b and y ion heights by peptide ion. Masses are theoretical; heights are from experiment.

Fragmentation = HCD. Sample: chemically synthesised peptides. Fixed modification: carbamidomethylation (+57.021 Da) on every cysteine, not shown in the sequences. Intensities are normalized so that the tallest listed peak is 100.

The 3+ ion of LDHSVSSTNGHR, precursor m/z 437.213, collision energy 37
156.593: 15 <y2^2>; 175.119: 100 <y1>; 185.103: 12 <y3^2>; 227.108: 3 <b4^2>; 229.118: 4 <b2>; 242.125: 5 <y4^2>; 292.649: 7 <y5^2>; 312.178: 29 <y2>;
320.158: 4 <b6^2>; 366.177: 46 <b3>; 369.199: 86 <y3>; 453.209: 34 <b4>; 483.242: 100 <y4>; 552.278: 12 <b5>; 568.260: 5 <b11^2>; 584.290: 28 <y5>;
639.310: 12 <b6>; 671.322: 21 <y6>; 758.354: 32 <y7>; 857.422: 8 <y8>; 944.454: 12 <y9>

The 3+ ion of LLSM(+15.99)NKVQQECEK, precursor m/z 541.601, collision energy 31
147.113: 9 <y1>; 227.175: 17 <b2>; 276.155: 2 <y2>; 314.207: 1 <b3>; 436.186: 6 <y3>; 524.758: 3 <y8^2>; 565.229: 6 <y4>; 575.286: 2 <b5>;
581.780: 10 <y9^2>; 594.308: 1 <b10^2>; 655.297: 8 <y10^2>; 693.287: 8 <y5>; 698.813: 100 <y11^2>; 755.355: 21 <y12^2>; 821.346: 9 <y6>; 920.414: 8 <y7>;
1162.552: 3 <y9>

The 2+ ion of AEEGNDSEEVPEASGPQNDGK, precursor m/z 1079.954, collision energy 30
201.087: 4 <b2>; 330.130: 3 <b3>; 433.204: 6 <y4>; 616.221: 4 <b6>; 658.315: 6 <y6>; 715.337: 11 <y7>; 802.369: 14 <y8>; 873.406: 8 <y9>;
961.338: 4 <b9>; 1060.406: 8 <b10>; 1099.501: 100 <y11>; 1198.570: 11 <y12>; 1327.612: 5 <y13>; 1456.655: 3 <y14>; 1543.687: 5 <y15>

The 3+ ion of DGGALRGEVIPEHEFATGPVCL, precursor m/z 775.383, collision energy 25
132.102: 8 <y1>; 292.133: 88 <y2>; 428.220: 3 <b9^2>; 488.254: 7 <y4>; 545.275: 6 <y5>; 646.323: 5 <y6>; 730.860: 5 <b14^2>; 804.394: 11 <b15^2>;
839.913: 26 <b16^2>; 855.432: 8 <b9>; 890.437: 14 <b17^2>; 918.947: 51 <b18^2>; 968.516: 14 <b10>; 1017.008: 100 <b20^2>; 1097.023: 7 <b21^2>

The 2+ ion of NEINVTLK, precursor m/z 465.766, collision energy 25
147.113: 7 <y1>; 244.093: 47 <b2>; 260.197: 6 <y2>; 344.224: 2 <y6^2>; 357.177: 11 <b3>; 361.245: 15 <y3>; 460.313: 9 <y4>; 471.220: 1 <b4>;
570.288: 1 <b5>; 574.356: 58 <y5>; 687.440: 100 <y6>; 816.483: 11 <y7>

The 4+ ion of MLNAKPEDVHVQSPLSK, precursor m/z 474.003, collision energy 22
147.113: 2 <y1>; 234.145: 1 <y2>; 245.132: 14 <b2>; 279.657: 1 <b5^2>; 299.171: 1 <y8^3>; 359.175: 2 <b3>; 379.724: 2 <y7^2>; 392.705: 1 <b7^2>;
430.212: 1 <b4>; 444.282: 1 <y4>; 445.902: 3 <y12^3>; 448.253: 2 <y8^2>; 454.899: 1 <b12^3>; 488.600: 2 <y13^3>; 497.788: 22 <y9^2>; 512.279: 5 <y14^3>;
531.314: 2 <y5>; 550.293: 100 <y15^3>; 553.956: 1 <b15^3>; 555.301: 1 <y10^2>; 568.282: 2 <b10^2>; 587.988: 83 <y16^3>; 619.822: 1 <y11^2>; 659.372: 2 <y6>;
668.349: 14 <y12^2>; 725.361: 1 <b13^2>; 732.396: 1 <y13^2>; 758.441: 3 <y7>; 767.915: 1 <y14^2>; 830.430: 1 <b15^2>

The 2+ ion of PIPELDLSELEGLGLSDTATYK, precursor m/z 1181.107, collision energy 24
147.113: 14 <y1>; 211.144: 37 <b2>; 310.176: 13 <y2>; 411.224: 28 <y3>; 437.239: 18 <b4>; 482.261: 12 <y4>; 550.324: 21 <b5>; 583.309: 30 <y5>;
665.350: 38 <b6>; 698.336: 14 <y6>; 778.435: 31 <b7>; 785.368: 48 <y7>; 865.467: 22 <b8>; 898.452: 31 <y8>; 955.473: 100 <y9>; 994.509: 23 <b9>;
1027.512: 19 <y19^2>; 1068.557: 32 <y10>; 1076.039: 72 <y20^2>; 1107.593: 31 <b10>; 1125.579: 75 <y11>; 1236.636: 23 <b11>; 1254.621: 43 <y12>; 1293.657: 11 <b12>;
1367.705: 35 <y13>; 1406.741: 18 <b13>; 1496.748: 9 <y14>; 1583.780: 18 <y15>

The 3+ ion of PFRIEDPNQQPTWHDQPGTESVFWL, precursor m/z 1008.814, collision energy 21
132.102: 3 <y1>; 318.181: 100 <y2>; 401.230: 3 <b3>; 465.250: 39 <y3>; 549.272: 6 <b9^2>; 564.318: 4 <y4>; 613.302: 20 <b10^2>; 643.356: 3 <b5>;
651.350: 6 <y5>; 712.352: 4 <b12^2>; 758.383: 36 <b6>; 805.392: 2 <b13^2>; 881.440: 3 <y7>; 900.423: 7 <y15^2>; 931.434: 6 <b15^2>; 969.479: 4 <b8>;
995.464: 42 <b16^2>; 1035.515: 14 <y9>; 1072.501: 4 <b18^2>; 1097.537: 3 <b9>; 1123.025: 4 <b19^2>; 1134.029: 6 <y19^2>; 1187.546: 15 <b20^2>; 1225.596: 10 <b10>;
1231.062: 12 <b21^2>; 1280.596: 53 <b22^2>; 1354.130: 86 <b23^2>; 1415.659: 3 <y12>; 1799.839: 3 <y15>

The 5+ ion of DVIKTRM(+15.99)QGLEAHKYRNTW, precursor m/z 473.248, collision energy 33
205.097: 40 <y1>; 215.103: 100 <b2>; 306.145: 9 <y2>; 328.187: 10 <b3>; 330.180: 5 <b8^3>; 335.507: 5 <y7^3>; 349.187: 5 <b9^3>; 357.219: 6 <b6^2>;
359.186: 17 <y8^3>; 430.737: 3 <b7^2>; 434.227: 32 <y6^2>; 494.766: 12 <b8^2>; 499.261: 6 <b13^3>; 502.757: 81 <y7^2>; 523.277: 32 <b9^2>; 538.275: 93 <y8^2>;
541.959: 4 <b14^3>; 576.289: 16 <y4>; 579.819: 11 <b10^2>; 596.314: 11 <b15^3>; 602.797: 62 <y9^2>; 636.316: 72 <y15^3>; 644.340: 11 <b11^2>; 659.339: 13 <y10^2>;
679.015: 62 <y16^3>; 687.849: 8 <y11^2>; 716.709: 4 <y17^3>; 739.352: 59 <y5>; 867.447: 41 <y6>; 1004.506: 5 <y7>; 1075.543: 3 <y8>

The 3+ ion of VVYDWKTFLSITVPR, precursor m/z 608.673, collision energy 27
175.119: 1 <y1>; 186.124: 1 <y3^2>; 199.144: 27 <b2>; 236.648: 1 <y4^2>; 272.172: 8 <y2>; 293.190: 2 <y5^2>; 336.706: 1 <y6^2>; 362.207: 2 <b3>;
371.240: 7 <y3>; 393.248: 1 <y7^2>; 472.288: 36 <y4>; 477.234: 2 <b4>; 520.266: 1 <b8^2>; 576.808: 1 <b9^2>; 581.353: 6 <y10^2>; 585.372: 10 <y5>;
620.324: 1 <b10^2>; 663.314: 2 <b5>; 672.404: 27 <y6>; 674.393: 17 <y11^2>; 727.390: 1 <b12^2>; 731.906: 11 <y12^2>; 785.488: 6 <y7>; 791.409: 2 <b6>;
813.438: 100 <y13^2>; 862.972: 11 <y14^2>; 892.456: 2 <b7>; 932.556: 6 <y8>; 1033.604: 13 <y9>; 1039.525: 4 <b8>; 1152.609: 2 <b9>; 1161.699: 2 <y10>;
1239.641: 2 <b10>; 1347.778: 1 <y11>; 1352.725: 1 <b11>

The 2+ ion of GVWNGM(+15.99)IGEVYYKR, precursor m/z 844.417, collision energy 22
175.119: 16 <y1>; 343.176: 9 <b3>; 457.219: 8 <b4>; 629.341: 10 <y4>; 673.332: 22 <y11^2>; 728.409: 15 <y5>; 757.361: 11 <b13^2>; 766.372: 100 <y12^2>;
774.360: 10 <b7>; 815.906: 30 <y13^2>; 914.473: 42 <y7>; 1027.557: 14 <y8>; 1231.614: 20 <y10>; 1345.657: 16 <y11>

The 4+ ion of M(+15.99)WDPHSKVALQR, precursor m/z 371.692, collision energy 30
175.119: 29 <y1>; 208.634: 5 <y3^2>; 244.153: 1 <y4^2>; 293.687: 3 <y5^2>; 303.178: 62 <y2>; 313.523: 35 <y8^3>; 334.122: 30 <b2>; 345.873: 69 <y9^3>;
357.735: 4 <y6^2>; 384.216: 1 <y10^3>; 401.251: 18 <y7^2>; 416.262: 62 <y3>; 449.149: 24 <b3>; 469.780: 60 <y8^2>; 487.299: 100 <y4>; 518.307: 7 <y9^2>;
586.367: 40 <y5>; 714.462: 15 <y6>; 801.494: 20 <y7>

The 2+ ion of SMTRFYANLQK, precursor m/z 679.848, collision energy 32
147.113: 32 <y1>; 219.080: 6 <b2>; 275.171: 16 <y2>; 320.127: 1 <b3>; 388.255: 8 <y3>; 429.202: 1 <b7^2>; 476.229: 10 <b4>; 486.224: 8 <b8^2>;
502.298: 3 <y4>; 542.766: 9 <b9^2>; 573.336: 5 <y5>; 623.297: 7 <b5>; 736.399: 2 <y6>; 786.360: 15 <b6>; 857.397: 36 <b7>; 883.467: 5 <y7>;
971.440: 100 <b8>; 1039.568: 1 <y8>; 1084.524: 44 <b9>; 1140.616: 1 <y9>; 1212.583: 31 <b10>